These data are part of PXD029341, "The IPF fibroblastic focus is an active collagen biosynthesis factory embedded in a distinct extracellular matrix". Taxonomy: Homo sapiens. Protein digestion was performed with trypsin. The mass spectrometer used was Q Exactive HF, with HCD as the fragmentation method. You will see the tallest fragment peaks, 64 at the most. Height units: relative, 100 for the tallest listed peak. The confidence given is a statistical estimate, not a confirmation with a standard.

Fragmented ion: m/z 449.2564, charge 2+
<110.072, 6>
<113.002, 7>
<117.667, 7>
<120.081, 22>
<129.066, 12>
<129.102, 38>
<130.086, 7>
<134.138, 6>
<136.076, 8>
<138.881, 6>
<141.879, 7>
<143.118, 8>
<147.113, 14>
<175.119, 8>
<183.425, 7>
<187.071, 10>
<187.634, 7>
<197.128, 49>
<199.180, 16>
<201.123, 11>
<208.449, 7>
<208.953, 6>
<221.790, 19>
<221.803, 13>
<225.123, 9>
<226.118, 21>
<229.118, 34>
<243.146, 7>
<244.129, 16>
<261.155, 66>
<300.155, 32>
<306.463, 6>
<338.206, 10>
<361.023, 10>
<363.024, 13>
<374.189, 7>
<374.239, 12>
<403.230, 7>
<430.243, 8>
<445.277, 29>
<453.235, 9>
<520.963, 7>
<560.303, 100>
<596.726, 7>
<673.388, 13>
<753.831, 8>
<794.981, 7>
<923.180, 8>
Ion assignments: y1 +K (147.113); y2 +N (261.155); y3 +I (374.239); y4 +A (445.277); y5 +D (560.303); y6 +I (673.388); b2 +[Gln->pyro-Glu]-QI (225.123); b3 +I (338.206); b4 +D (453.235); y1-H2O (129.102); y1-NH3 (130.086); y2-H2O (243.146); y2-NH3 (244.129); a2 (197.128); int DA (187.071); int ID-CO (201.123); int ID (229.118); int IDA (300.155)
Plausible peptides:
- [Gln->pyro-Glu]-QIIDAINK - 0.99
Molecular formula: C40H68N10O13 | Calculated mass: 896.4967 Da | Error: +1.7 ppm | Intensity explained: 63% | Bonds covered: 6 of 7 | Protein: Collagen alpha-3(VI) chain (COL6A3, P12111) | Position in protein: 1701-1708 | Taxon: Homo sapiens | Order not fixed by the main ion series: Q1-I2